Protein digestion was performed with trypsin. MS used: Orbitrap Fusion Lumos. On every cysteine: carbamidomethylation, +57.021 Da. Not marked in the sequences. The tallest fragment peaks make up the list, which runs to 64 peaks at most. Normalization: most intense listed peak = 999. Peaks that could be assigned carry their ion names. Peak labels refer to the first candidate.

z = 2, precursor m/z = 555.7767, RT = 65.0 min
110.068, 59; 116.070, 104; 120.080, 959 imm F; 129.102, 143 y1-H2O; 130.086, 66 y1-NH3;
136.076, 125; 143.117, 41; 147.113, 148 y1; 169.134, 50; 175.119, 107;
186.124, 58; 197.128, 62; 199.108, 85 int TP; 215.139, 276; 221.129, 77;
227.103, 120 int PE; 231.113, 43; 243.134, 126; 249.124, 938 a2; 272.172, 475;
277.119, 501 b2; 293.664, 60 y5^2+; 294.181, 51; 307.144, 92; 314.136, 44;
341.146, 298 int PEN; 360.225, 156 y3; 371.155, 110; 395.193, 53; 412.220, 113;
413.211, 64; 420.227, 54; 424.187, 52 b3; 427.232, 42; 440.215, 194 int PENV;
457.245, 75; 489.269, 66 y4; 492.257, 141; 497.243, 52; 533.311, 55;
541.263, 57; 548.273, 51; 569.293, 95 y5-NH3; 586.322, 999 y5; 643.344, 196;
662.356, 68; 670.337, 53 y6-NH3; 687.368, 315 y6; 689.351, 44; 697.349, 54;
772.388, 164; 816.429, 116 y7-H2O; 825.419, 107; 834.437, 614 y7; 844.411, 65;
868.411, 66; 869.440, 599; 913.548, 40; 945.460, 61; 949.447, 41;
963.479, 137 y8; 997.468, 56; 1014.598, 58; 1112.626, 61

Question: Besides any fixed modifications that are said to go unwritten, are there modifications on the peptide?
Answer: No, none.

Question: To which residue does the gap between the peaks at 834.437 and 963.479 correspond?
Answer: A difference of 129.042 is observed; it matches glutamate (E), residue mass 129.043.

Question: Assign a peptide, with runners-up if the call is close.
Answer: FEFTPENVK (99%)

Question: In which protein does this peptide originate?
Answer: NADH dehydrogenase [ubiquinone] flavoprotein 2, mitochondrial (g.16260, A0A1B6FPB4, Cuerna arida), residues 45 to 53.

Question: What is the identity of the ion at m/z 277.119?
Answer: The peak at m/z 277.119 is the ion b2, which here means the first 2 residues (FE), charge 1+.

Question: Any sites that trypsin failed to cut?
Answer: The peptide contains none.